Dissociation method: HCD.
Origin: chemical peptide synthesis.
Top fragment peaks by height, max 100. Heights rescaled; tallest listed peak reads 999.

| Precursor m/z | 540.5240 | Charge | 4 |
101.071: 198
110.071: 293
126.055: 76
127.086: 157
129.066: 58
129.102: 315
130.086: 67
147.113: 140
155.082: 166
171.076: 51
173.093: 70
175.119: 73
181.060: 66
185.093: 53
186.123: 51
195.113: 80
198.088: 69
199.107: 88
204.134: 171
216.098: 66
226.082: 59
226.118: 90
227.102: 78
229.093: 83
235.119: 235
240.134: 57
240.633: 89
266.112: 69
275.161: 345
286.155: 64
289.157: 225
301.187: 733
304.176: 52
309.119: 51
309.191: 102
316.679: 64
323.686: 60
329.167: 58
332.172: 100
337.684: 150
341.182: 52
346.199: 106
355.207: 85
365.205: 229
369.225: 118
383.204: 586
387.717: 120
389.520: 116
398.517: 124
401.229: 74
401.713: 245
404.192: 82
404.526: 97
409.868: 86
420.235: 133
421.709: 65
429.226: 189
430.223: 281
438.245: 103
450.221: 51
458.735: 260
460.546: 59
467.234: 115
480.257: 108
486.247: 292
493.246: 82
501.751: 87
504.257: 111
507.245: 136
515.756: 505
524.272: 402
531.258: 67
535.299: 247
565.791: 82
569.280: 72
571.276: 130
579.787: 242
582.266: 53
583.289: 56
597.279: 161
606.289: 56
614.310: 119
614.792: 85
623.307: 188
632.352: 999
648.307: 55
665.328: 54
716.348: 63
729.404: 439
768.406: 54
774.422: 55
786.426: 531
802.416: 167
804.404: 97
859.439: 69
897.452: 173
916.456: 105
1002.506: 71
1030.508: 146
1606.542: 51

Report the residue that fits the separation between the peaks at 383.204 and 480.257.
That is a gap of 97.053, so it matches proline (P) (residue mass 97.053).

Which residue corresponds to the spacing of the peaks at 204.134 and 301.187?
The match is proline (P): gap 97.053, residue mass 97.053.

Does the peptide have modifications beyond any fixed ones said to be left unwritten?
No, none to report.

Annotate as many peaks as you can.
imm(Q) at 101.071 | imm(H) at 110.071 | int GP-CO at 127.086 | y_1-H2O at 129.102 | y_1-NH3 at 130.086 | y_1 at 147.113 | int GP at 155.082 | y_2-H2O at 186.123 | int PP at 195.113 | int QS-H2O at 198.088 | a_2 at 199.107 | y_2 at 204.134 | int QS at 216.098 | int PQ at 226.118 | b_2 at 227.102 | int GGN at 229.093 | int PH at 235.119 | b_4²⁺ at 240.633 | b_5²⁺ at 289.157 | y_3 at 301.187 | y_6²⁺ at 316.679 | int PPH at 332.172 | b_6²⁺ at 337.684 | a_3 at 355.207 | y_7²⁺ at 365.205 | b_3 at 383.204 | b_7²⁺ at 401.713 | y_4-H2O at 420.235 | b_8-NH3²⁺ at 421.709 | int PPPH at 429.226 | b_8²⁺ at 430.223 | y_4 at 438.245 | b_9-NH3²⁺ at 450.221 | b_9²⁺ at 458.735 | b_4 at 480.257 | int PPHPG at 486.247 | b_10-NH3²⁺ at 507.245 | b_10²⁺ at 515.756 | y_5 at 535.299 | b_11-NH3²⁺ at 571.276 | b_11²⁺ at 579.787 | int PQGGNQ at 582.266 | b_12-NH3²⁺ at 614.792 | b_12²⁺ at 623.307 | y_6 at 632.352 | y_7 at 729.404 | a_7 at 774.422 | y_8 at 786.426 | b_7 at 802.416 | b_8 at 859.439 | y_9-NH3 at 897.452 | b_9 at 916.456 | a_10 at 1002.506 | b_10 at 1030.508

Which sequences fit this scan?
PERPPPQGGNQSQGPPPHPGK
Probability: 0.99

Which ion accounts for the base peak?
It is y_6 at m/z 632.352: the last 6 residues (PPHPGK), charge 1+.

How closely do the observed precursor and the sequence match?
Calc. m/z 540.5240, error 0.0 ppm.